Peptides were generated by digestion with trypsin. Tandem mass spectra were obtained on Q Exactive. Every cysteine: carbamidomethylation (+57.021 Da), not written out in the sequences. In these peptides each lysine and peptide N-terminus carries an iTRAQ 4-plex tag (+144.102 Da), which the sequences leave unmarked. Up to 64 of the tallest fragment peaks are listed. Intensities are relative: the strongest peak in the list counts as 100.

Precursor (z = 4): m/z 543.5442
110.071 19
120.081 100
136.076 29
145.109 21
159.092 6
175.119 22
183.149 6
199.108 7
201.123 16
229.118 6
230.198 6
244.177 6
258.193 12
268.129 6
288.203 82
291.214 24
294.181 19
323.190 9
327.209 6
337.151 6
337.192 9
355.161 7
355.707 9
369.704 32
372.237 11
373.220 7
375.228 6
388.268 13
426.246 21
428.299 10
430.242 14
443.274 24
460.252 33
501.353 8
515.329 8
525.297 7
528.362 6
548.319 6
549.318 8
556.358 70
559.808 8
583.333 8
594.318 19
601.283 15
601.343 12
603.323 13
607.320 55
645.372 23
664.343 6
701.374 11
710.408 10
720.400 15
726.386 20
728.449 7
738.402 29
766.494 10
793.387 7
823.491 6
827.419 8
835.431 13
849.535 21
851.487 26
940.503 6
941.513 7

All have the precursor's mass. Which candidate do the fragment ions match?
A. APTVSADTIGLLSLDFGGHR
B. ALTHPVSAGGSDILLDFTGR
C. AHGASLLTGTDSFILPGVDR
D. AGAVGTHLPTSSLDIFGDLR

Which one? D, AGAVGTHLPTSSLDIFGDLR. b and y ions that find a matching peak: 1 for A, 1 for B, 2 for C and 14 for D.

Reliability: very high, 99%
Explained peaks: {"y1": 175.119, "y2": 288.203, "y4": 460.252, "y5": 607.320, "y6": 720.400, "y7": 835.431, "b4": 443.274, "b6": 601.343, "b7": 738.402, "b7(2+)": 369.704, "b8": 851.487, "b8(2+)": 426.246, "b10(2+)": 525.297, "b14(2+)": 726.386, "b6-H2O": 583.333, "b11-H2O(2+)": 559.808, "b12-H2O(2+)": 603.323, "a7": 710.408, "a8": 823.491, "int. PT": 199.108, "int. SL": 201.123, "int. LD": 229.118, "int. PTSSLD": 601.283, "immonium H": 110.071, "immonium F": 120.081, "intact tag": 145.109}